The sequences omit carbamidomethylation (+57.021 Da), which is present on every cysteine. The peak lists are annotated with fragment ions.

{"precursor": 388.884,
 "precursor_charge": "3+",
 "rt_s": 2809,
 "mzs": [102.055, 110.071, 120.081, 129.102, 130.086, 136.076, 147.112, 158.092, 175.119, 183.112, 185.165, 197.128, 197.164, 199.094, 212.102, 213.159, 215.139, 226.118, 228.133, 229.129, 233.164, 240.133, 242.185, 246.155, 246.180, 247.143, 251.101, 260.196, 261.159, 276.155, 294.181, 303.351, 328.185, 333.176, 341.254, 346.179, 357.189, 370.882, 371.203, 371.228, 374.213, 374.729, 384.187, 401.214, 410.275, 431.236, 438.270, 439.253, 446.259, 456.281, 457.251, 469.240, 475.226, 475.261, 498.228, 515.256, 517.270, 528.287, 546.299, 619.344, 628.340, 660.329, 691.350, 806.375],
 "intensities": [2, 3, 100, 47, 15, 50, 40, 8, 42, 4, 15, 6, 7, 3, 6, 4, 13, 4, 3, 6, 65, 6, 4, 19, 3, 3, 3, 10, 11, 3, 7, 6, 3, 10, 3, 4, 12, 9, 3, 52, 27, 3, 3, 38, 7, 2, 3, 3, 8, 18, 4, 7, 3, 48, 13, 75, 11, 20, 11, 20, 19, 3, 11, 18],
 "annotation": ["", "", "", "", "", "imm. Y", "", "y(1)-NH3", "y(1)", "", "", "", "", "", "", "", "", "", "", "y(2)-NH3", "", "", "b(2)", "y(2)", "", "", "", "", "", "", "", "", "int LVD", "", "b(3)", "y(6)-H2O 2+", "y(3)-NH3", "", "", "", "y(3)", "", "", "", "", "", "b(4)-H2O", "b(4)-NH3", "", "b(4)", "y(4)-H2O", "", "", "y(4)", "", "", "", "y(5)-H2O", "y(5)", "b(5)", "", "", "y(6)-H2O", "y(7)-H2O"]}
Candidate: KLVDYATQAR
Reliability: near certain
PTMs: none | Calculated mass: 1163.6299 Da | Backbone bonds with an ion: 8 of 9 | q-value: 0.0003

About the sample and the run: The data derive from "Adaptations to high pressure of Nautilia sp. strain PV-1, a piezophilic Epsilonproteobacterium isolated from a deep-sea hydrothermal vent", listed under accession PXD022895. The sample under study is from Nautilia sp. PV-1. Conditions of this sample: strain: PV-1; material: cells; genome: NZ_CP026530. Cleavage enzyme: trypsin. Measurements were performed with Q Exactive HF as the instrument.